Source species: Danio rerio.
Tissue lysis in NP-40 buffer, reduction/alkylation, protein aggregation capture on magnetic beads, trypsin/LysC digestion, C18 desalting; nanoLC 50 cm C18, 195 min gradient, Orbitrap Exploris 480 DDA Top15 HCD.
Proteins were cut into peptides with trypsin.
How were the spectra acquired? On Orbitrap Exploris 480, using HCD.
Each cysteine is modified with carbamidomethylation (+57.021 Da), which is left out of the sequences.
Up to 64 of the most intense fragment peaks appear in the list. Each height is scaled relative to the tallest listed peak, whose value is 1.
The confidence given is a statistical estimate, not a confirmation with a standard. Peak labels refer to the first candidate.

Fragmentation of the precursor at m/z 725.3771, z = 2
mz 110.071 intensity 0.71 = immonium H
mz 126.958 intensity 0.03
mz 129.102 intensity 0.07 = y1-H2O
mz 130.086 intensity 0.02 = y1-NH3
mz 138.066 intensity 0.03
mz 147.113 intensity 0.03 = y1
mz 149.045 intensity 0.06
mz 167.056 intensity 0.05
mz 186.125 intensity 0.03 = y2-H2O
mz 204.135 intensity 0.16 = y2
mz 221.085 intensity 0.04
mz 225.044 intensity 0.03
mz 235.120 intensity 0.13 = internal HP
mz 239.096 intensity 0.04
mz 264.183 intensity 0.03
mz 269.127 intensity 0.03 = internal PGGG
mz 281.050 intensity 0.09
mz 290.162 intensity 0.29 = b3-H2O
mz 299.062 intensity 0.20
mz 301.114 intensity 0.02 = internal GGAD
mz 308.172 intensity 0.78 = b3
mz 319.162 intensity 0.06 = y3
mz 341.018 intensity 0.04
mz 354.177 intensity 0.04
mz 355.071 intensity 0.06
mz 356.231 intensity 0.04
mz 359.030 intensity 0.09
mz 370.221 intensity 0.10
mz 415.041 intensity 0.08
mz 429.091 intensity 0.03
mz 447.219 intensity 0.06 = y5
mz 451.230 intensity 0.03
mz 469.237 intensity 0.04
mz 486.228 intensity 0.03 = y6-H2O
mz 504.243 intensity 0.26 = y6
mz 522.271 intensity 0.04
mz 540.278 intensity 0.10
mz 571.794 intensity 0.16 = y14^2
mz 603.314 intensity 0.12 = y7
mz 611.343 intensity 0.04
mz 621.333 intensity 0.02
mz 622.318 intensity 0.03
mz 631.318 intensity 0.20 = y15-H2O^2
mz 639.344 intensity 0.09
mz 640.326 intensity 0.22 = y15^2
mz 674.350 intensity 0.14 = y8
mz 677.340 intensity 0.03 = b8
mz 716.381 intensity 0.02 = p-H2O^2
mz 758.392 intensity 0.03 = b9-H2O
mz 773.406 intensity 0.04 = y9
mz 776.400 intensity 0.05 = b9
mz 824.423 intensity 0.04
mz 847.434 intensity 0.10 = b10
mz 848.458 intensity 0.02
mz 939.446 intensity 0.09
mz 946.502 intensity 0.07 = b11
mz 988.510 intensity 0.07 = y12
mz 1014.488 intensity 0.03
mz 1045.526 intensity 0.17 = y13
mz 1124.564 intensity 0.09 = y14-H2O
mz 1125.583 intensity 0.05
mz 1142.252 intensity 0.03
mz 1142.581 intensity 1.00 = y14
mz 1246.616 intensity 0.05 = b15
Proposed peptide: AVHPGGGTVAVGGADGK
Confidence in the match: high, 99%
Mods: none
Elemental formula: C61H100N20O21
Monoisotopic mass: 1448.7372 Da
Matched intensity: 75%
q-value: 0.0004
Protein: WD repeat domain 1 (wdr1, Q7ZVQ3)
Location: 452-468
Cleavage: one end was not made by the enzyme
Order taken from the database: A1-V2, G6-T8, G13-A14